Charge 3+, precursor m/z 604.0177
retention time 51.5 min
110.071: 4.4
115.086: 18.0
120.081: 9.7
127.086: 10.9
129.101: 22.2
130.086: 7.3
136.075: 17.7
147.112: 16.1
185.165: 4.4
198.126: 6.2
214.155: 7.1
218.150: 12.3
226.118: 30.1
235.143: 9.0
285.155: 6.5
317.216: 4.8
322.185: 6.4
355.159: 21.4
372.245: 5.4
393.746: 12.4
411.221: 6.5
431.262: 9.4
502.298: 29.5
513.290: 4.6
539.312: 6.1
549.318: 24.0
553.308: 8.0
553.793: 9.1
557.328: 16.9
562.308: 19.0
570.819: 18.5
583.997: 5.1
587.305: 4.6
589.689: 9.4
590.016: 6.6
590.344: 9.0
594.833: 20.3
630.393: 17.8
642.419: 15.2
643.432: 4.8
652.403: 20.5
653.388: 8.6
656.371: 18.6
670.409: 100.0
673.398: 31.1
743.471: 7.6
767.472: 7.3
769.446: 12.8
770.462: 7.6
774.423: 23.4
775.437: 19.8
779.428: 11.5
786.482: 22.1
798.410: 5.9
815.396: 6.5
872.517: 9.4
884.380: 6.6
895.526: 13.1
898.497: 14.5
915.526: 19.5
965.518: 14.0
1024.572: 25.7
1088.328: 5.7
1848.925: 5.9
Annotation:
y1 147.112
y2 218.150
y3 317.216
y4 431.262
y5 502.298
y6 673.398
y7 786.482
y7^2+ 393.746
y8 915.526
y10^2+ 570.819
b5 557.328
b6 670.409
b7 767.472
b8 895.526
b9 1024.572
y1-H2O 129.101
y1-NH3 130.086
y6-NH3 656.371
y8-NH3 898.497
y9-H2O^2+ 513.290
y10-NH3^2+ 562.308
b5-H2O 539.312
b6-H2O 652.403
b6-NH3 653.388
a6 642.419
PQ internal 226.118
ANV internal 285.155
PQE internal 355.159
Suggested sequence: KLVESLPQEIK(carb)ANVAK
Probability correct: 90%
Competing matches: none
Elemental formula: C80H140N22O25
Calculated monoisotopic mass: 1809.0360 Da
Intensity explained: 60%
Bonds covered: 11 of 15
Protein match: Large ribosomal subunit protein bL12m (MRPL12, P52815)
Residues: 163-178
Protein's organism: Homo sapiens
Observed mass: 1809.031 Da
Order taken from the database: K1-S5

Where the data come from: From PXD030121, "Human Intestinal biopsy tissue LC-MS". organism=Homo sapiens. Sample details: material: colon biopsy tissue; clinical group: severe ulcerative colitis; treatment: none (no infliximab history). Digestion: trypsin. MS instrument: Orbitrap Exploris 480 | fragmentation: HCD.